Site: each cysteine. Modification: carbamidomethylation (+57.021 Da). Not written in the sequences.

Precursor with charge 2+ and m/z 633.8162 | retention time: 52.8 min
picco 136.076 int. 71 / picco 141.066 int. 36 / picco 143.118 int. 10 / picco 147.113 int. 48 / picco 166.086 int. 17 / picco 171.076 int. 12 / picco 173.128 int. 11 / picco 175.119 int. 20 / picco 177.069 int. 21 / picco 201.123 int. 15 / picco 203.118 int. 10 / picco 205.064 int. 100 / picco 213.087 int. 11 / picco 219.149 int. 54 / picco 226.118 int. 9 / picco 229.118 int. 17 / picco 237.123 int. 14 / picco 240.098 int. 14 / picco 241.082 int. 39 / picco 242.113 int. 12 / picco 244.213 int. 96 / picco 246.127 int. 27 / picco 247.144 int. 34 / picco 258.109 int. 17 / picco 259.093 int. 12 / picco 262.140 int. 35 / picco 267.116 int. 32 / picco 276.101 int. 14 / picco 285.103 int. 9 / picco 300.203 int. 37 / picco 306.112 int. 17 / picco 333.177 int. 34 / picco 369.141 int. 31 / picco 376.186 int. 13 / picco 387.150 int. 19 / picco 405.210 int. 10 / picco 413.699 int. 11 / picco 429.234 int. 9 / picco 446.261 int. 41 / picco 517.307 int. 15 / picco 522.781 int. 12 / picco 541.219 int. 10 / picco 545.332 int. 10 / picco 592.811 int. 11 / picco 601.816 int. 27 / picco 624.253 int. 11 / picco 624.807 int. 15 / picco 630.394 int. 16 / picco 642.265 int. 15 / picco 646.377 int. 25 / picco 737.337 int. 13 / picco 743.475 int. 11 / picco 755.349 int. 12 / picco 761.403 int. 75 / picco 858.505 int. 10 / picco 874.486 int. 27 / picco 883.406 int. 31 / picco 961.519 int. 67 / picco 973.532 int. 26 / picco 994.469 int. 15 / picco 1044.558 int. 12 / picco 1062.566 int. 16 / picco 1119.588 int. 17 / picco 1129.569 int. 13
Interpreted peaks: [(147.113, "y1 +K"), (262.140, "y2 +D"), (333.177, "y3 +A"), (446.261, "y4 +L"), (545.332, "y5 +V"), (646.377, "y6 +T"), (761.403, "y7 +D"), (874.486, "y8 +I"), (961.519, "y9 +S"), (1062.566, "y10 +T"), (1119.588, "y11 +G"), (205.064, "b2 +M[+15.9949]G"), (306.112, "b3 +T"), (429.234, "y4-NH3"), (1044.558, "y10-H2O"), (522.781, "y10-H2O++"), (141.066, "b2-CH4SO"), (242.113, "b3-CH4SO"), (177.069, "a2"), (601.816, "prec-CH4SO++"), (624.807, "prec-H2O++")]
First choice: M[+15.9949]GTSIDTVLADK 0.99
PTMs: oxidation on M1; Elemental formula: C52H91N13O21S; Error: +0.4 ppm; Explained intensity: 42%; Bond coverage: 11 of 11; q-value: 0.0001; Measured neutral mass: 1265.618 Da; Order not shown by the fragments: none

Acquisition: Source organism: Entamoeba histolytica HM-1:IMSS. Experimental condition: strain: HM-1:IMSS; material: trophozoites; genotype: empty vector (pEhEx-HA mock); treatment: DSP crosslinking; medium: BIS medium; extract: anti-HA co-immunoprecipitation eluate. Proteolysis was carried out with trypsin. The instrument was Orbitrap Fusion Lumos.